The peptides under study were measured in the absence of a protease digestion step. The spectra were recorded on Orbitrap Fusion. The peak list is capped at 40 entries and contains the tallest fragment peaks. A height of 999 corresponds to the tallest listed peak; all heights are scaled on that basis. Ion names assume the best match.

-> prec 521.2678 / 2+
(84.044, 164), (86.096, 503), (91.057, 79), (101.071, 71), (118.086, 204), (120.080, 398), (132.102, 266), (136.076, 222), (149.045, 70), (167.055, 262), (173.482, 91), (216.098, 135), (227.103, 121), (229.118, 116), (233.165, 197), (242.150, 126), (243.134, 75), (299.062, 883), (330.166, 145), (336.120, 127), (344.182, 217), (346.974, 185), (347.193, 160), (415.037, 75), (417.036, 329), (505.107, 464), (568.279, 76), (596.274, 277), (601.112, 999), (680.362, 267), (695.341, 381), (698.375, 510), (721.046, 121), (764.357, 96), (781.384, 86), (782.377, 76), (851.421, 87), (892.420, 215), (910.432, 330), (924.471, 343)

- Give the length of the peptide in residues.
  The peptide is 9 residues long.

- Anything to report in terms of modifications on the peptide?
  No.

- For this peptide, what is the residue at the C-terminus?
  It is leucine or isoleucine (L/I).

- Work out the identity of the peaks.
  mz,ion
86.10,imm L/I
120.08,imm F
695.34,b6
910.43,b8
596.27,b5
132.10,y1
136.08,imm Y
892.42,b8-H2O
233.17,a2
84.04,imm Q-NH3
347.19,y3
330.17,y3-NH3
336.12,int(DGY)
242.15,y2-H2O
764.36,b7-H2O
782.38,b7
568.28,a5
243.13,y2-NH3
101.07,imm Q

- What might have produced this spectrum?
  FLDGYVSQL
ID confidence: 99%